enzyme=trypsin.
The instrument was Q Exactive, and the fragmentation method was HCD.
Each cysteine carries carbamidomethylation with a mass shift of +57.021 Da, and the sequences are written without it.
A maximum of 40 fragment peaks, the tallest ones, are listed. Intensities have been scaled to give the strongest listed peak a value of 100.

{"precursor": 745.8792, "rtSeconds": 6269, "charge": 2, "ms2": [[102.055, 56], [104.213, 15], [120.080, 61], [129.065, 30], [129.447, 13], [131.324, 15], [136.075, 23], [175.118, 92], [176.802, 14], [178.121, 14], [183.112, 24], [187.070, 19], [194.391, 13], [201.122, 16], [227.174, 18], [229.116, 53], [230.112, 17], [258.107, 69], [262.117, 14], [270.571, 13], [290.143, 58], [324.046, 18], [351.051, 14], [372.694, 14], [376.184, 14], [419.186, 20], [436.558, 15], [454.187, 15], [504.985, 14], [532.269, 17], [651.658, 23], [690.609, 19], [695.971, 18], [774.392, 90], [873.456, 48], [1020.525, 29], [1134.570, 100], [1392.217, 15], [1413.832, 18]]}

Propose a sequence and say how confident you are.
AGEVNFVELLEDR 0.99

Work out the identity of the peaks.
102.055 Imm-E, 120.080 Imm-F, 129.065 b2, 175.118 y1, 187.070 internal GE, 201.122 internal EV-CO, 227.174 internal LL, 229.116 internal EV, 230.112 a3, 258.107 b3, 262.117 internal NF, 290.143 y2, 376.184 internal FVE, 419.186 y3, 454.187 b5-NH3, 532.269 y4, 774.392 y6, 873.456 y7, 1020.525 y8, 1134.570 y9

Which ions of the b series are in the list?
b2 and b3.

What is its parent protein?
Bm2355 (Bma-sup-46, A0A0K0J5K4), residues 136 to 148.